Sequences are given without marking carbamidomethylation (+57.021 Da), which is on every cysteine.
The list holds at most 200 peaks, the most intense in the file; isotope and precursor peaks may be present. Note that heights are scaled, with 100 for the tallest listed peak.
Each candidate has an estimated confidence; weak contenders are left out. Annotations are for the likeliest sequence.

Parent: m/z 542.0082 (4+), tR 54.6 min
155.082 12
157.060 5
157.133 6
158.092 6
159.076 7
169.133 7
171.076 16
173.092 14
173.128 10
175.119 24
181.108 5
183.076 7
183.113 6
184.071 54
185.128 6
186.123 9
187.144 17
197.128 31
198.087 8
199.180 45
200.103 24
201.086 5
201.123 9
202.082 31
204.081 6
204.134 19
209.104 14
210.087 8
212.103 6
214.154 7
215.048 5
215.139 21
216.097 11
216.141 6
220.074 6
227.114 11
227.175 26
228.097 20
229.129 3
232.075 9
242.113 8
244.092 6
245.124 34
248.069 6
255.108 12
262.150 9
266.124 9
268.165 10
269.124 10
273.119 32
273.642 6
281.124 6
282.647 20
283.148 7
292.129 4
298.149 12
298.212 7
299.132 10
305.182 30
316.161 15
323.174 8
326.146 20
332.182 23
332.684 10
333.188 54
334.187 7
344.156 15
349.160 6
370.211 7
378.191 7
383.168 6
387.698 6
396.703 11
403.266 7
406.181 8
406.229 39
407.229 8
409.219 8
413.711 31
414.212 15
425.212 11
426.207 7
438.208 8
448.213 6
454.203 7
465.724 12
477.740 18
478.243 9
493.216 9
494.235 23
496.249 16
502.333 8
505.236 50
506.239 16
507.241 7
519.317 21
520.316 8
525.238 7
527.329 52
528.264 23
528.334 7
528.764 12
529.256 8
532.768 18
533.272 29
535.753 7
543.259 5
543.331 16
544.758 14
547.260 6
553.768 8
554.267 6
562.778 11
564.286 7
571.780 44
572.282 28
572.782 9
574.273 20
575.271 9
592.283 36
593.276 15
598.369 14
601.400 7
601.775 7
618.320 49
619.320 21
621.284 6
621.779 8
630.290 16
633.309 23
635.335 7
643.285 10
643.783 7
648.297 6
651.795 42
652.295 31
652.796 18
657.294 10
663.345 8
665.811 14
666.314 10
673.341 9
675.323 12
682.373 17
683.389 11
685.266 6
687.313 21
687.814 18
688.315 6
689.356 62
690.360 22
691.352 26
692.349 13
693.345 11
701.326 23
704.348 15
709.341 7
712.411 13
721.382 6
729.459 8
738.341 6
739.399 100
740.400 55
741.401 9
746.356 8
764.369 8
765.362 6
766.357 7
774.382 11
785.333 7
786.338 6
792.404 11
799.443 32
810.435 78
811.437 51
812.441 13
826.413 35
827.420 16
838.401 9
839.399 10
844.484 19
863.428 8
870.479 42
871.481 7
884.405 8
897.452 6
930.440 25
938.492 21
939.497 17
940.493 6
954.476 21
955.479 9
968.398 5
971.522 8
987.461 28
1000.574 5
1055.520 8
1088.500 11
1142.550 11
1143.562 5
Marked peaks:
y1: 175.119
y2: 262.150
y3: 333.188
y4: 448.213
y5: 505.236
y6: 618.320
y7: 689.356
y8: 826.413
y8 2+: 413.711
y9: 897.452
y10: 954.476
y10 2+: 477.740
y11: 1055.520
y11 2+: 528.264
y12: 1142.550
y12 2+: 571.780
y13 2+: 651.795
y14 2+: 687.313
b2: 155.082
b3: 269.124
b4: 406.181
b5: 493.216
b6: 592.283
b7: 691.352
b8: 792.404
b8 2+: 396.703
b9: 863.428
y1-NH3: 158.092
y2-NH3: 245.124
y3-NH3: 316.161
y4-NH3 2+: 216.097
y12-H2O 2+: 562.778
y13-NH3 2+: 643.285
b6-H2O: 574.273
b7-H2O: 673.341
b8-H2O: 774.382
b8-H2O 2+: 387.698
a6: 564.286
internal GDA: 244.092
internal GAH: 266.124
internal PNH: 349.160
internal NHSV: 438.208
y8 2+ iso1: 414.212
y10 2+ iso1: 478.243
y5 iso1: 506.239
y5 iso2: 507.241
y11 2+ iso1: 528.764
y12 2+ iso1: 572.282
y12 2+ iso2: 572.782
y6 iso1: 619.320
y13-NH3 2+ iso1: 643.783
y13 2+ iso1: 652.295
y13 2+ iso2: 652.796
y14 2+ iso1: 687.814
y14 2+ iso2: 688.315
y7 iso1: 690.360
b7 iso1: 692.349
y8 iso1: 827.420
y10 iso1: 955.479
y12 iso1: 1143.562
Peptide call: GPNHSVVTACSTGAHAIGDASR
Probability correct: 0.99
Backbone bonds with an ion: 20 of 21; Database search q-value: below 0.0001; Source protein: 3-oxoacyl-[acyl-carrier-protein] synthase 2 (fabF, Q5LR60); Protein positions: 163-184; Order taken from the database: G1-P2
Probably co-isolated: LTASNAPALAR (2+), giving b2 215.139, y5 527.329, y6 598.369, y7 712.411, y8 799.443, y9 870.479, y10 971.522

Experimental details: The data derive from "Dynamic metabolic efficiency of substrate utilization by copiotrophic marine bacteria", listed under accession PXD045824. The study covers Alteromonas macleodii and Ruegeria pomeroyi DSS-3. Experimental condition: strain: DSS-3; material: cells; medium: acetate. The peptides result from digestion with trypsin. The instrument in this experiment was Orbitrap Fusion.